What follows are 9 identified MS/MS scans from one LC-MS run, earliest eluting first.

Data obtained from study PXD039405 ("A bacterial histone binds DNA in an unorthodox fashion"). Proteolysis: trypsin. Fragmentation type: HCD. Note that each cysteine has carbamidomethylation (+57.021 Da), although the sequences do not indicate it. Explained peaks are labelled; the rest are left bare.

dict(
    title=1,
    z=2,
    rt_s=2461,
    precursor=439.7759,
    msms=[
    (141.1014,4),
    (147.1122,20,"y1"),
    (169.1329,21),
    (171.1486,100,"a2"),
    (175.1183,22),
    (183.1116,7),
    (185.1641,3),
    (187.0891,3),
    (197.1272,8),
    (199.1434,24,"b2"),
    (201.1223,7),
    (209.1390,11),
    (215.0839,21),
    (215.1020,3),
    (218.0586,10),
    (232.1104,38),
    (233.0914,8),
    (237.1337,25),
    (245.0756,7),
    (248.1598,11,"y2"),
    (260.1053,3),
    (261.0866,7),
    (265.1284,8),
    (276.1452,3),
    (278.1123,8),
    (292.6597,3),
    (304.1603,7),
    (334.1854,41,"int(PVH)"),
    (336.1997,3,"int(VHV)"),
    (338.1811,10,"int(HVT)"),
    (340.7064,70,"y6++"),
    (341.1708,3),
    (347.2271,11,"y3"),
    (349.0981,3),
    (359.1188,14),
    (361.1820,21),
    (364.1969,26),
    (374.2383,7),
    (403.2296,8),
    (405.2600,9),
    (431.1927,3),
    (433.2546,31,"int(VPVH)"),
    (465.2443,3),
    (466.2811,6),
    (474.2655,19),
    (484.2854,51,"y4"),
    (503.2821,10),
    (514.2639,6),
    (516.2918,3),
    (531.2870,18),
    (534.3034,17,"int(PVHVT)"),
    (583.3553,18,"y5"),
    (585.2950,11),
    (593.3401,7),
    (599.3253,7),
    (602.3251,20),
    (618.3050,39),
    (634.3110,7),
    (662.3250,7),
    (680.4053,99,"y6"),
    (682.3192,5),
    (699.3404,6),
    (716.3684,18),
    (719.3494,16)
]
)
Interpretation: VVPVHVTK
Confidence: high, 99%
Lower-ranked matches: none close
Monoisotopic mass: 877.5385 Da
Likely interfering peptide: CGMQVER, charge 2, m/z 440.19; its peaks: y1 (175.12), b2 (218.06), y2 (304.16), b3 (349.10), y3 (403.23), y4 (531.29), y5 (662.33), y6 (719.35)

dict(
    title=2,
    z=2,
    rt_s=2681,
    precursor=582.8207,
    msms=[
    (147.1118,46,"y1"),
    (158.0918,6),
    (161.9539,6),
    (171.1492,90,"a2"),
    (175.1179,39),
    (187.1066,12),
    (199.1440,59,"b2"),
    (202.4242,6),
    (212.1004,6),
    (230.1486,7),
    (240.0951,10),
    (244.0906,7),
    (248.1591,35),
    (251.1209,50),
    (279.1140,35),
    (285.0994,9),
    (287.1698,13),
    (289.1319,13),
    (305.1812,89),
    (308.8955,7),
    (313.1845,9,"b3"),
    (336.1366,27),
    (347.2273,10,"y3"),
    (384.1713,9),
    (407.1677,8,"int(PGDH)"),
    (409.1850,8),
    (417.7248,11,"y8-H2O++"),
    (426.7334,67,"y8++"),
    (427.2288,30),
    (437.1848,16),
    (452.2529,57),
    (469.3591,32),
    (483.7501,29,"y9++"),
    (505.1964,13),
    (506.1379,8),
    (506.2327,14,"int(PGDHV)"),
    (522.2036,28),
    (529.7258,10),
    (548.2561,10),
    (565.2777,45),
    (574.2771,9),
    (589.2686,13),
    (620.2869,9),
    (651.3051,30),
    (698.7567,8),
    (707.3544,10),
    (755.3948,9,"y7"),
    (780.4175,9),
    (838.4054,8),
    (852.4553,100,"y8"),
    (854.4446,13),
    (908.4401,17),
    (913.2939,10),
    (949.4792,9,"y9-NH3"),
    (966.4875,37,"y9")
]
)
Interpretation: VVNPGDHVTVK
Confidence: fairly high, 90%
Lower-ranked matches: none close
Monoisotopic mass: 1163.6299 Da

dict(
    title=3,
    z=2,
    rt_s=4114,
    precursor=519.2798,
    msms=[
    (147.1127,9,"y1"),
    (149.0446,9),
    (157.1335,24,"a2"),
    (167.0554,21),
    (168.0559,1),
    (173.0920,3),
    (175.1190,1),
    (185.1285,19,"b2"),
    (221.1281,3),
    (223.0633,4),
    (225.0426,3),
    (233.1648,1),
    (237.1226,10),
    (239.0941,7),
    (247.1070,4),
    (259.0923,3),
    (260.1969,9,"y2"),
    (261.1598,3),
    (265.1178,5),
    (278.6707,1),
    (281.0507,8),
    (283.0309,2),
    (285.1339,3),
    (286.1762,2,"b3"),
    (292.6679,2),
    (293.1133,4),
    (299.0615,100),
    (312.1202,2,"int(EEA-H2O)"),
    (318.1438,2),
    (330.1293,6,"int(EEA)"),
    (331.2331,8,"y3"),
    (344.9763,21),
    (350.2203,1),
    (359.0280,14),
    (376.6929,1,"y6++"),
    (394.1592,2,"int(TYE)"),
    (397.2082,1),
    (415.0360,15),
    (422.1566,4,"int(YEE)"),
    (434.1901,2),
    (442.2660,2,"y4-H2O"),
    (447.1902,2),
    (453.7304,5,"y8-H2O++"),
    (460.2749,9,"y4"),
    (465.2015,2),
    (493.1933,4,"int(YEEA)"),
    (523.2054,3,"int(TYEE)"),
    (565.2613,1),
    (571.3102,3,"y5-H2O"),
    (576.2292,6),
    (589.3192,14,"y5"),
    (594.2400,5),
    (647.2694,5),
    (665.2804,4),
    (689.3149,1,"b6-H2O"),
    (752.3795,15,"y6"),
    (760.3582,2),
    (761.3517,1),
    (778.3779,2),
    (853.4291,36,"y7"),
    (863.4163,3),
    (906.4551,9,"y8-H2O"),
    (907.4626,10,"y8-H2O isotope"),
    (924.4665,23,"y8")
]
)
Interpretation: IATYEEALK
Confidence: high, 99%
Lower-ranked matches: none close
Monoisotopic mass: 1036.5441 Da; Taxon: Bdellovibrio bacteriovorus

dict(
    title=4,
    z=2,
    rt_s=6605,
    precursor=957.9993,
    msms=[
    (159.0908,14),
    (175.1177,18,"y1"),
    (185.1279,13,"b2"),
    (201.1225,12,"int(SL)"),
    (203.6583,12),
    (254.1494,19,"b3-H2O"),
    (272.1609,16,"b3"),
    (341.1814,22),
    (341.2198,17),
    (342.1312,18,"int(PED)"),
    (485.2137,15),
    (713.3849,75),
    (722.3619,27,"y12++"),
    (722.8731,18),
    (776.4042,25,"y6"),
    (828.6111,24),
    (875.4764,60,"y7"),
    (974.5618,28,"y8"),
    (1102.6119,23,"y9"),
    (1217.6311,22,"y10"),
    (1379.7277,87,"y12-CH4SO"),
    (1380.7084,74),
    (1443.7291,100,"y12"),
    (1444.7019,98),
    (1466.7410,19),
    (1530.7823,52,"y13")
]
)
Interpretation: IASLSPEDQVVVM[+15.9949]QNLR
Confidence: high, 99%
Lower-ranked matches: none close
Monoisotopic mass: 1913.9881 Da; Taxon: Bdellovibrio bacteriovorus

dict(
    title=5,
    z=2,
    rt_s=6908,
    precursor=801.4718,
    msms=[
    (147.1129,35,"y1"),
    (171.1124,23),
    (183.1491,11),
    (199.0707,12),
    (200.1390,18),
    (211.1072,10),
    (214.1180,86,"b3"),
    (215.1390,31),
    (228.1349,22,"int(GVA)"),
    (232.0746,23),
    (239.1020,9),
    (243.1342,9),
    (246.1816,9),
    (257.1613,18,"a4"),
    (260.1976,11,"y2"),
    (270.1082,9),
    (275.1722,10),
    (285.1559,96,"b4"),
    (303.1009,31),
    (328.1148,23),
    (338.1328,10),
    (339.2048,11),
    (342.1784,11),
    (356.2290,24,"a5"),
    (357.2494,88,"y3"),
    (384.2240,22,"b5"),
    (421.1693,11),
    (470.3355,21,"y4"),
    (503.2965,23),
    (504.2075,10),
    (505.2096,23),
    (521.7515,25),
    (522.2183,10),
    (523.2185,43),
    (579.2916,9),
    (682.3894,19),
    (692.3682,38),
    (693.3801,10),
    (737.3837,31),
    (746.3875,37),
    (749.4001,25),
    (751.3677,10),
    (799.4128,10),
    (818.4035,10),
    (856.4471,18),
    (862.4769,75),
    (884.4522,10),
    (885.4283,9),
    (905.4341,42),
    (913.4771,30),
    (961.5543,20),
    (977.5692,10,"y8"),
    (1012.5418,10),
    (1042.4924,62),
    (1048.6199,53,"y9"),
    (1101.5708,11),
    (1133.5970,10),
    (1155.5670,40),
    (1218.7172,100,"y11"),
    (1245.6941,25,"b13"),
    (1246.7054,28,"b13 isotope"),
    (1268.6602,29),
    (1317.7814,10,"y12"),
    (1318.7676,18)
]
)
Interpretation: GGVAVGLAQELHIPIK
Confidence: high, 99%
Lower-ranked matches: none close
Monoisotopic mass: 1600.9301 Da; Taxon: Bdellovibrio bacteriovorus

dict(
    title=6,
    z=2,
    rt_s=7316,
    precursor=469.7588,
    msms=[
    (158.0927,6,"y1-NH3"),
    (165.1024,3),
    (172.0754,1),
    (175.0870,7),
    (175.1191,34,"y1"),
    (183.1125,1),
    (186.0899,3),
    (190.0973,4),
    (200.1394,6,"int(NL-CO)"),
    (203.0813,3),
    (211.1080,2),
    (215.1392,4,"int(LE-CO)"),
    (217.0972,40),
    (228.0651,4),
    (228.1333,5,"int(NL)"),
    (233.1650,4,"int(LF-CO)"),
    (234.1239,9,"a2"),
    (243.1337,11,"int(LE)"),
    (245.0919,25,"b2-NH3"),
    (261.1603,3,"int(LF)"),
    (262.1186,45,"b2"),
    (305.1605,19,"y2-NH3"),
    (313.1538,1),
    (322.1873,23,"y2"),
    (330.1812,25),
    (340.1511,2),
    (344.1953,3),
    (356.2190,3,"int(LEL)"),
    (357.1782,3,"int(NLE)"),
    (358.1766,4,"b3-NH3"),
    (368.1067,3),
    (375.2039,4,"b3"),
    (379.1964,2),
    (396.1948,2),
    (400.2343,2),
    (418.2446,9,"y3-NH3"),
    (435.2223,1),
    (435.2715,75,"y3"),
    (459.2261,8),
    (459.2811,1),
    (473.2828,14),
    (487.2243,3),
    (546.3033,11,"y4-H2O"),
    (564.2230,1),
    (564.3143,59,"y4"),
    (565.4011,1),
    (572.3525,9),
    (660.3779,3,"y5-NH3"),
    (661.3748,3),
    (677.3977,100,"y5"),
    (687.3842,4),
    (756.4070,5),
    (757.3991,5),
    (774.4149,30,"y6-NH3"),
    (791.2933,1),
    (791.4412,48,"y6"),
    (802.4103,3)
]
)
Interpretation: FNLELFR
Confidence: high, 99%
Lower-ranked matches: none close
Monoisotopic mass: 937.5022 Da

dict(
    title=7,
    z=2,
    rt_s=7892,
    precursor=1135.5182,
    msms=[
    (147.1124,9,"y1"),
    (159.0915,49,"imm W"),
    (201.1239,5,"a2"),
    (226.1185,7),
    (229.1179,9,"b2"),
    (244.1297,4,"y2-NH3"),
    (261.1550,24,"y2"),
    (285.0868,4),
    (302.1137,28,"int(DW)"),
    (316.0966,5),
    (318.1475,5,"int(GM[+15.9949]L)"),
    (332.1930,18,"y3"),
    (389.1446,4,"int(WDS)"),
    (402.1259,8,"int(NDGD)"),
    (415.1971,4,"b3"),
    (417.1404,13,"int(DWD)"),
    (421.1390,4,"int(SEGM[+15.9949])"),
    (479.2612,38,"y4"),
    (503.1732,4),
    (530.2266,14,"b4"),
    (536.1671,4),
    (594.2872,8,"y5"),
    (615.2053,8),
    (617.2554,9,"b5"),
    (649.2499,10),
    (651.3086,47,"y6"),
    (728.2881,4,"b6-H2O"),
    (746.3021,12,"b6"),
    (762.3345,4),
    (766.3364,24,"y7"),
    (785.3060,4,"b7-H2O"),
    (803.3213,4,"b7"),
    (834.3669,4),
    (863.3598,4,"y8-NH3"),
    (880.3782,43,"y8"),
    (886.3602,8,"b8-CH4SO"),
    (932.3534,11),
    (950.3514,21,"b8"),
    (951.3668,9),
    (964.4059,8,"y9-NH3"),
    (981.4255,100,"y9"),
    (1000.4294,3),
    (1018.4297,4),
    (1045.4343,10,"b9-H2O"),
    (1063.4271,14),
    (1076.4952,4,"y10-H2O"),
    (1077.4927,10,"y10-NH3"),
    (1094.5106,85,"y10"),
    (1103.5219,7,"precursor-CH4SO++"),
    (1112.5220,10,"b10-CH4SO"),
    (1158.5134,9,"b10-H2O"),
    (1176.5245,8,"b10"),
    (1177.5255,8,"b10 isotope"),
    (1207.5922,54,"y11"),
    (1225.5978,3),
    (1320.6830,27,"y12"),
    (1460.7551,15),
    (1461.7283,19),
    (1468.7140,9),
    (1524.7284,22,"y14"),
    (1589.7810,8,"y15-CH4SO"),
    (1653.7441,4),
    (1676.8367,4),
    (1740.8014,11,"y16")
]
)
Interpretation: LDWDSEGM[+15.9949]LLLTNDGDFANK
Confidence: fairly high, 85%
Lower-ranked matches: LDWDSEGM[+15.9949]LILTNDGDFANK, very low, 10%
Monoisotopic mass: 2269.0209 Da

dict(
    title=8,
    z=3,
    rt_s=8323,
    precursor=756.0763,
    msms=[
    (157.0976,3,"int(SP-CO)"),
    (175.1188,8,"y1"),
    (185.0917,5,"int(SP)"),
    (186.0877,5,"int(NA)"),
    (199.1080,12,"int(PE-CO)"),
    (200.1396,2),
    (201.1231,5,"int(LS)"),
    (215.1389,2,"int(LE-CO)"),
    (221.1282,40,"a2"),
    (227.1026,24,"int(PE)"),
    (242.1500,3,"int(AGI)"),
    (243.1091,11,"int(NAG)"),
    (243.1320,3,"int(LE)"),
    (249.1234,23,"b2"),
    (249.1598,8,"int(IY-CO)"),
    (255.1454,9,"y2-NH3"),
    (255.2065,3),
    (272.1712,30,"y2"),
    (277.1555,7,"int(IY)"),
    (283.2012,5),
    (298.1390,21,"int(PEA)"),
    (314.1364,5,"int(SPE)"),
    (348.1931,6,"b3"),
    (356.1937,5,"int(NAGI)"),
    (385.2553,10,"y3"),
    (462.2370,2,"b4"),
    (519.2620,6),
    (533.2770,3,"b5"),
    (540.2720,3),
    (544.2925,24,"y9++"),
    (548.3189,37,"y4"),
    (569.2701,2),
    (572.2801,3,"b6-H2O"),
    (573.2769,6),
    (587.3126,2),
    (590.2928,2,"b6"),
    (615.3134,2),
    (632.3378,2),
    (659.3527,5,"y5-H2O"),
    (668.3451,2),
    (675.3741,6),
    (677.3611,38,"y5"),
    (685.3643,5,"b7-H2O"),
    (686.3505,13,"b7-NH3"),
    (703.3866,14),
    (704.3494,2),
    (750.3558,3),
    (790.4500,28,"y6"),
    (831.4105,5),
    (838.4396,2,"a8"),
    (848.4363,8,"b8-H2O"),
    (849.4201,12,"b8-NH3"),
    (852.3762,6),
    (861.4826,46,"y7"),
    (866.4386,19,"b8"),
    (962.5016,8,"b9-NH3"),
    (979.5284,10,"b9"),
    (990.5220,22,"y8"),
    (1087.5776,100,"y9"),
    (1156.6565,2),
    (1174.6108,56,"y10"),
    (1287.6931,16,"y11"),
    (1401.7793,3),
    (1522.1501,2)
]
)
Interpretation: TFVNAGIYILSPEALEYIPR
Confidence: high, 99%
Lower-ranked matches: none close
Monoisotopic mass: 2265.2045 Da; Taxon: Bdellovibrio bacteriovorus

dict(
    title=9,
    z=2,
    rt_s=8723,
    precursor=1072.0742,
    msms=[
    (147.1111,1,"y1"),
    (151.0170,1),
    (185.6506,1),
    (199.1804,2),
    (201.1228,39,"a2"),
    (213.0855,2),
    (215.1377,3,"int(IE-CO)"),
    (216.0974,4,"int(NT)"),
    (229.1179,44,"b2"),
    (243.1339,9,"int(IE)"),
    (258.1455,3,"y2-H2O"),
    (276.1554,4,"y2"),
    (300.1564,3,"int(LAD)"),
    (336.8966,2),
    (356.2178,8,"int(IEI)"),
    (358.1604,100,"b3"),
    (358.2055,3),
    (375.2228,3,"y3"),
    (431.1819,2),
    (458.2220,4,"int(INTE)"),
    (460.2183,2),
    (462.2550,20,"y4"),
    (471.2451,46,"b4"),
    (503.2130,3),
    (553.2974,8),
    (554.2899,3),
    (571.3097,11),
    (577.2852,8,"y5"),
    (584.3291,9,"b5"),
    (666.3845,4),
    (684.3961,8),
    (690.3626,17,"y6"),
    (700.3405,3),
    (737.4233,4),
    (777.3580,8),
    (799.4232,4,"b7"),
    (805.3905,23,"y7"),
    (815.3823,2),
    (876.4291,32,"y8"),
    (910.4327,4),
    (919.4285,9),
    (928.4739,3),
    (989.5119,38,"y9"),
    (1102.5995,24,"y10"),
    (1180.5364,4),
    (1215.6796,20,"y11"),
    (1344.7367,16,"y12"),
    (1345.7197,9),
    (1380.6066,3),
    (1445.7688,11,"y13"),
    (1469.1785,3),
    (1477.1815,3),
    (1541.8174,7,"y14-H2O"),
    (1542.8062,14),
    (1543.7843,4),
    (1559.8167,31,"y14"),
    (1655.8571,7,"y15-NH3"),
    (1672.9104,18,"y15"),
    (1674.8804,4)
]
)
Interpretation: DIEIINTELLLADLDSVEK
Confidence: high, 99%
Lower-ranked matches: none close
Monoisotopic mass: 2142.1307 Da; Taxon: Bdellovibrio bacteriovorus